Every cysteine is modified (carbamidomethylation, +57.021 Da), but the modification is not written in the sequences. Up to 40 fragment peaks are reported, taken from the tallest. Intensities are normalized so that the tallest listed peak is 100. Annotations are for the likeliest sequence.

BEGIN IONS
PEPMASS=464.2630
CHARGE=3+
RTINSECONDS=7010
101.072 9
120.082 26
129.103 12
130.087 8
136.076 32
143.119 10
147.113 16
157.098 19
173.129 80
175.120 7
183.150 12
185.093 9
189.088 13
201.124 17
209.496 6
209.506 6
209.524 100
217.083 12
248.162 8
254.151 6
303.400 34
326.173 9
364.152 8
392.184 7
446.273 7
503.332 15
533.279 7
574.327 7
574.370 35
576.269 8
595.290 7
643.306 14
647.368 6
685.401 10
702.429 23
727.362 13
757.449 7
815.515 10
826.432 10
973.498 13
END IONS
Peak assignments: y1 at 147.113, y4 at 503.332, y5 at 574.370, y6 at 702.429, y7 at 815.515, b2 at 185.093, b5 at 576.269, y1-H2O at 129.103, y1-NH3 at 130.087, y6-NH3 at 685.401, a2 at 157.098, internal-PLD at 326.173, internal-LDY at 392.184, immonium Q at 101.072, immonium Y at 136.076
Call: SPLDYLQASLRK, 0.99
PTMs: none | Formula: C62H103N17O19 | Precursor mass error: +4.0 ppm | Cleavages seen: 6 of 11 | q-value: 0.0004 | Taxon: Drosophila melanogaster | Neutral mass: 1389.767 Da | Order not shown by the fragments: S1-P2, L3-Y5, S9-R11

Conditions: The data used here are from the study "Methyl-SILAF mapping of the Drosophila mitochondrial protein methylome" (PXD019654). The sample was sourced from Drosophila melanogaster. Peptides were produced with trypsin as the protease. Note that fragmentation was by HCD.